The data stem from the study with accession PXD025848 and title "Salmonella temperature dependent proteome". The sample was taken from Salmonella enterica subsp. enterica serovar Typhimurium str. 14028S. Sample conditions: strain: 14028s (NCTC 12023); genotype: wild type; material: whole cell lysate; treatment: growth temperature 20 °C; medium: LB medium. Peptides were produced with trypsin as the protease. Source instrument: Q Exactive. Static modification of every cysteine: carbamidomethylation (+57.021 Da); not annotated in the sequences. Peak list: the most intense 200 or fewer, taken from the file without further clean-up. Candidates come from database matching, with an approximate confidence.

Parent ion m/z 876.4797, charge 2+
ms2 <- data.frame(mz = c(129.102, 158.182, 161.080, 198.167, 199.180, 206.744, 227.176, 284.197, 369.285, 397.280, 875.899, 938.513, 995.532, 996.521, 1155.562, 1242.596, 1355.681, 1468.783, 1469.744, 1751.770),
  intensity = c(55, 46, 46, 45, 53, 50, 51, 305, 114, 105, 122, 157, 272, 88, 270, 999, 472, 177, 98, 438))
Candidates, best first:
1) GLILLSCGPYYNILR, probability 0.90
Mods: only the fixed ones | Precursor mass error: +0.5 ppm | Cleavages seen: 6 of 14 | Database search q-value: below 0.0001
Peak annotations: 199.180 -> LI-CO internal, 227.176 -> LI internal, 284.197 -> b3, 369.285 -> a4, 397.280 -> b4, 938.513 -> y7, 995.532 -> y8, 1155.562 -> y9, 1242.596 -> y10, 1355.681 -> y11